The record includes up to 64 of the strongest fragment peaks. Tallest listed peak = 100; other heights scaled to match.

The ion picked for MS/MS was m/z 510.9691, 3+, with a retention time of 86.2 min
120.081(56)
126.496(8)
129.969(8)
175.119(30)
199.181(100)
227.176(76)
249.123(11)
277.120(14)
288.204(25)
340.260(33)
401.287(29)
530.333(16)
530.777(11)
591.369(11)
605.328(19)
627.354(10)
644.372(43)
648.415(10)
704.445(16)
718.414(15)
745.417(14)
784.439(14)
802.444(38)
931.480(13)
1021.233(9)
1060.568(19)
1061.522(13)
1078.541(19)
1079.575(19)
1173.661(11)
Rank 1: ILLIFEGTNEILR
Confidence: confident
PTMs: none
Elemental formula: C71H119N17O20
Calculated mass: 1529.8817 Da
Mass error: +2.4 ppm
Explained intensity: 80%
Backbone bonds with an ion: 11 of 12
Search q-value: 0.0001
Organism: Mus musculus
Order not fixed by the main ion series: none
Interpreted peaks: 120.081 -> imm. F; 175.119 -> y1; 199.181 -> a2; 227.176 -> b2; 249.123 -> int FE-28; 277.120 -> int FE; 288.204 -> y2; 340.260 -> b3; 401.287 -> y3; 530.333 -> y4; 530.777 -> y9-18^2; 627.354 -> y5-17; 644.372 -> y5; 745.417 -> y6; 784.439 -> y7-18; 802.444 -> y7; 931.480 -> y8; 1061.522 -> y9-17; 1078.541 -> y9

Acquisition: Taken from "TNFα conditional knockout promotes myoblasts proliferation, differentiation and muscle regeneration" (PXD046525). The sample analysed here came from Mus musculus. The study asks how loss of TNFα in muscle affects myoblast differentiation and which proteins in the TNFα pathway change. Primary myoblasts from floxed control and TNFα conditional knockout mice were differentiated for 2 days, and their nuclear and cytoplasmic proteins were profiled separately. Sample conditions: material: primary myoblasts; genotype: floxed control (Tnf flox); time: 2 days differentiation; extract: cytoplasmic protein fraction. Proteins were cut into peptides with trypsin. Run on Orbitrap Exploris 480, fragmented with HCD.